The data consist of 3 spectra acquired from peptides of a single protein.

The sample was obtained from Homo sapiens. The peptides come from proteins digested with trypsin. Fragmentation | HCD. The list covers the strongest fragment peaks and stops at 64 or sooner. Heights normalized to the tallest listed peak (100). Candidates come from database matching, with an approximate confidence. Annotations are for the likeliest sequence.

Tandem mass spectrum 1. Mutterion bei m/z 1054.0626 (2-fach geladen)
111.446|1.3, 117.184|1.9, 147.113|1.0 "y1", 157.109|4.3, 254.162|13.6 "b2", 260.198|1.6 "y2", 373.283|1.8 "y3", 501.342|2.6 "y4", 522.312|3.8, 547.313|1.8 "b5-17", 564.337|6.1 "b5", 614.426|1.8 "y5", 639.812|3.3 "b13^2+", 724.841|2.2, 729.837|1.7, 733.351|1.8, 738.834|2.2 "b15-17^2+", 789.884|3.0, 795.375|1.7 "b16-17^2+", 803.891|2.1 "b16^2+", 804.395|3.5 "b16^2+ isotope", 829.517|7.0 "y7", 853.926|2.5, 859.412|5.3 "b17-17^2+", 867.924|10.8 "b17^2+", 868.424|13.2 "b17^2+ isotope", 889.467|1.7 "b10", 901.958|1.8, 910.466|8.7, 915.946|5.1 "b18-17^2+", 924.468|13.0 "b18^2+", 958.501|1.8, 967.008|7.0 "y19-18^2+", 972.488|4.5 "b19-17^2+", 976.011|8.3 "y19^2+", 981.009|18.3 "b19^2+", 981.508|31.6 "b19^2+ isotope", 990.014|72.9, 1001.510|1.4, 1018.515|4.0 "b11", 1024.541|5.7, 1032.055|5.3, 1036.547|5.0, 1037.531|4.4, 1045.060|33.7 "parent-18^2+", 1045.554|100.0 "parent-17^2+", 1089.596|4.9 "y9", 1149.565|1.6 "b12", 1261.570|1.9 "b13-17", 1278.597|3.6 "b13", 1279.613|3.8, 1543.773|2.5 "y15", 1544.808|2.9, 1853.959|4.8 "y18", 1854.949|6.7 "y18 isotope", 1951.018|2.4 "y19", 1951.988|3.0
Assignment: RPPGRPGGGGEMENTLQLIK [99%]

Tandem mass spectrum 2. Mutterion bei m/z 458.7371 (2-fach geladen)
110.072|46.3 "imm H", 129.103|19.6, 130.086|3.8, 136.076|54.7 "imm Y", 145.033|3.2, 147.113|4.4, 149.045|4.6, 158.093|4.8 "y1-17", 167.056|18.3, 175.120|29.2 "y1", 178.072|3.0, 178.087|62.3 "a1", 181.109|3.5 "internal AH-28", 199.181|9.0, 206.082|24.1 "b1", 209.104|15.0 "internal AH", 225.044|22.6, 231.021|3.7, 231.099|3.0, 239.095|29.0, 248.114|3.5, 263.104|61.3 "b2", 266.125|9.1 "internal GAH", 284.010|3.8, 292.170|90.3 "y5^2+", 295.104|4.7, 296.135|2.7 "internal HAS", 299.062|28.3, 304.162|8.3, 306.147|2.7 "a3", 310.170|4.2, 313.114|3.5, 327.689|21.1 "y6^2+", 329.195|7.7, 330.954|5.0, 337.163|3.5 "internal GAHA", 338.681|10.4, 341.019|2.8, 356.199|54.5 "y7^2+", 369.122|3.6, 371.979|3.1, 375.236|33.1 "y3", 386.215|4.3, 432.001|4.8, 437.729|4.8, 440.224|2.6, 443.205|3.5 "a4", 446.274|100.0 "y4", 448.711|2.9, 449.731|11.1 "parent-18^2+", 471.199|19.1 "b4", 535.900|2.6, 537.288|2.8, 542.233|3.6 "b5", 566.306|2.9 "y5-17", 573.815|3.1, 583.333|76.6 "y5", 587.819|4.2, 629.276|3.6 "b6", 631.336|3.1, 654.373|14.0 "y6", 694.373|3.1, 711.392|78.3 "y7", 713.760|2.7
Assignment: [Acetyl]-YGAHASLR [99%]

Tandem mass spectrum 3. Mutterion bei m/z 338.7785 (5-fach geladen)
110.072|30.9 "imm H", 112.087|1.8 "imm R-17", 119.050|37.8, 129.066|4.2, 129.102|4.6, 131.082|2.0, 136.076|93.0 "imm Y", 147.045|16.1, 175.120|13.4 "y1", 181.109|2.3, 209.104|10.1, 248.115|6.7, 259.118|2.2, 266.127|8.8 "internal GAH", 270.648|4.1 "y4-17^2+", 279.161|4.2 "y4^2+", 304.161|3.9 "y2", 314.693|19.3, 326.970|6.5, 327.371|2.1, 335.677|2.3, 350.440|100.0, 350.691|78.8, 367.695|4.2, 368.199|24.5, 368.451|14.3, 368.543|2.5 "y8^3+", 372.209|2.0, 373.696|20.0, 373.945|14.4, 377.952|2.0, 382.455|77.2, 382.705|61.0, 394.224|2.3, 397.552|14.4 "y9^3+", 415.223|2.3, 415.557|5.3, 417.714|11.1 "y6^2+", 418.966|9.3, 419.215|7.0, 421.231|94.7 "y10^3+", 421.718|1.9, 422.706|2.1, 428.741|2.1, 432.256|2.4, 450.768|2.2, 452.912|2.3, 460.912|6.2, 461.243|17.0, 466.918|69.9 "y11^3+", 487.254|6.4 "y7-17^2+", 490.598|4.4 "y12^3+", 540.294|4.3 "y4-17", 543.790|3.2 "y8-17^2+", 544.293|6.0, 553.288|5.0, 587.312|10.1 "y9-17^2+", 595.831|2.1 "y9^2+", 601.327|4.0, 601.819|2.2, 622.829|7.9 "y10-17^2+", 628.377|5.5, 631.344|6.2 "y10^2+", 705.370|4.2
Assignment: YGAHASLRYNPRER [99%]

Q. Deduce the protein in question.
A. Olfactomedin-like protein 3 (OLFML3, Q9NRN5).

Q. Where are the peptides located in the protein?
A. RPPGRPGGGGEMENTLQLIK (224-243), YGAHASLR (369-376), YGAHASLRYNPRER (369-382).

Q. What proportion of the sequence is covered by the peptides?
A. Out of 406 residues, 34; that is 8%.